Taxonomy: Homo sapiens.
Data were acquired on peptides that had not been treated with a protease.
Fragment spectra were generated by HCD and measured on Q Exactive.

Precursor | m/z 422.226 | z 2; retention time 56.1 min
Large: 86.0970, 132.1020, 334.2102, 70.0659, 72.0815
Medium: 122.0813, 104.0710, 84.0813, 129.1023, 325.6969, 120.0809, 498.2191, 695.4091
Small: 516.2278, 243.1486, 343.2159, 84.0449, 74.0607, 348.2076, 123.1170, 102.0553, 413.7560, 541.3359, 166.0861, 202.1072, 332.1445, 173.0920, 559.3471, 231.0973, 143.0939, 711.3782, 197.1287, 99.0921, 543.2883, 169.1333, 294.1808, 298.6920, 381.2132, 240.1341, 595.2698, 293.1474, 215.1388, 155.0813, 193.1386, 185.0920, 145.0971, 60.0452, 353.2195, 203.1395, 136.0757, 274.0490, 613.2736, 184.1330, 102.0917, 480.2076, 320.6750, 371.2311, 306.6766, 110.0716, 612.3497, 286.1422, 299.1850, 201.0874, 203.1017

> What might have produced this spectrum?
{"TETPSPVL": 0.95}

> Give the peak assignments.
mz,ion
132.1020,y1
231.0973,b2
332.1445,b3
516.2278,b5
613.2736,b6
498.2191,b5-H2O
595.2698,b6-H2O
74.0607,a1
203.1017,a2
169.1333,int PV-CO
185.0920,int PS
197.1287,int PV
381.2132,int PSPV
60.0452,immonium S
70.0659,immonium P
72.0815,immonium V
84.0449,immonium E-H2O
86.0970,immonium L/I
102.0553,immonium E

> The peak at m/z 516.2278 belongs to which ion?
m/z 516.2278 is due to b5, that is, the first 5 residues (TETPS), charge 1+.